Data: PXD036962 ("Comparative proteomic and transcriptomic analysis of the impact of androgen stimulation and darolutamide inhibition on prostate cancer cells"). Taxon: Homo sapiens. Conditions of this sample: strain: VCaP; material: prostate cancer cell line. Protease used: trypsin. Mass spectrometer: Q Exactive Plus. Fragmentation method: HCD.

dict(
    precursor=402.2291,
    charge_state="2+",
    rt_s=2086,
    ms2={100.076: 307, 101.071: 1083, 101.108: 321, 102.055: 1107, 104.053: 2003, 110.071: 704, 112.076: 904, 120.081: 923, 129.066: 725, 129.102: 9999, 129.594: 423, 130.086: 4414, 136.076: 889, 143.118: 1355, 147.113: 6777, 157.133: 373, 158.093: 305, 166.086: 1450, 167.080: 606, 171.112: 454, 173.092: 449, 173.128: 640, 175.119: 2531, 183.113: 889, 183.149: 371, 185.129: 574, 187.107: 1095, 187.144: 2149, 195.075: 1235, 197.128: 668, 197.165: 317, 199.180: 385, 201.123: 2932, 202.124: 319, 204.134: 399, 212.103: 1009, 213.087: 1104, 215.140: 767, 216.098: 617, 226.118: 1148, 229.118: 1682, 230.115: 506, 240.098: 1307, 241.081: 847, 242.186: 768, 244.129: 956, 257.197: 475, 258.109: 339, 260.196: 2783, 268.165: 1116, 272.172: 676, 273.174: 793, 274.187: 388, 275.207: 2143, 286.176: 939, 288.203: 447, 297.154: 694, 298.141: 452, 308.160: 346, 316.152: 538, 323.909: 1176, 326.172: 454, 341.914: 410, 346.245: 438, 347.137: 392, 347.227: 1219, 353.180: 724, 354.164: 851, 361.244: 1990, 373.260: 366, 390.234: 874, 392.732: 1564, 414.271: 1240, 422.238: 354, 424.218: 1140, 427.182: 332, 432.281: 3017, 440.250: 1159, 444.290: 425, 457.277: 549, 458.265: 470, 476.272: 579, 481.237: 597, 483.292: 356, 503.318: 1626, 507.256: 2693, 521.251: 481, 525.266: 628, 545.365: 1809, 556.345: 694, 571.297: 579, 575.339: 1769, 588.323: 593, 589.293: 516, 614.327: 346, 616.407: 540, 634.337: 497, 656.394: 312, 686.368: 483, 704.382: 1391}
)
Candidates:
1. VEVESIK (65%)
2. VEVESLK (35%)
Leucine and isoleucine cannot be told apart here.
Neutral mass: 802.444 Da
Peak assignments (best match): {"imm K": 101.108, "imm E": 102.055, "y1-H2O": 129.102, "y1-NH3": 130.086, "y1": 147.113, "a2": 201.123, "a2 iso1": 202.124, "b2": 229.118, "y2-H2O": 242.186, "y2": 260.196, "VES-H2O internal": 298.141, "VES internal": 316.152, "y3": 347.227, "y4-H2O": 458.265, "y4": 476.272, "y5": 575.339, "y6-H2O": 686.368, "y6": 704.382}